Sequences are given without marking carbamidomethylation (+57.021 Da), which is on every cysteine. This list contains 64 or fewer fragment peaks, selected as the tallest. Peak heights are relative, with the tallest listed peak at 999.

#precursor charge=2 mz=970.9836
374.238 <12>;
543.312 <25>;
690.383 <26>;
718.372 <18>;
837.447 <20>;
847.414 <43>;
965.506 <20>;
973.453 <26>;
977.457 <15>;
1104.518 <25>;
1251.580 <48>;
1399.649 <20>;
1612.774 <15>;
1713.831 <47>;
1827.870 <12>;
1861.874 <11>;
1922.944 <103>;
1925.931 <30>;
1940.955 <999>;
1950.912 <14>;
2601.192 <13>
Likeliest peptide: INTK(+86.04)FFQEENTENLK
Probability: 0.90
Molecular formula: C86H133N21O30
Matched intensity: 85%
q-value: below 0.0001
Source protein: 26S proteasome non-ATPase regulatory subunit 12 (Psmd12, Q9D8W5)
Location: 209-223
Ion assignments: {"y3": 374.238, "b4": 543.312, "b5": 690.383, "y6": 718.372, "b6": 837.447, "y7": 847.414, "b7": 965.506, "y9": 1104.518, "y10": 1251.580, "y12": 1612.774, "y13": 1713.831, "y14": 1827.870, "precursor": 1940.955}

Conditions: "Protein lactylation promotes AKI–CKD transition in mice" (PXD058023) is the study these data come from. Biological source: Mus musculus. Sample details: material: kidney. Protein cleavage by trypsin. Instrument used: timsTOF Pro. Peaks come from MaxQuant's processed lists, in which most multiply charged fragments are given as 1+.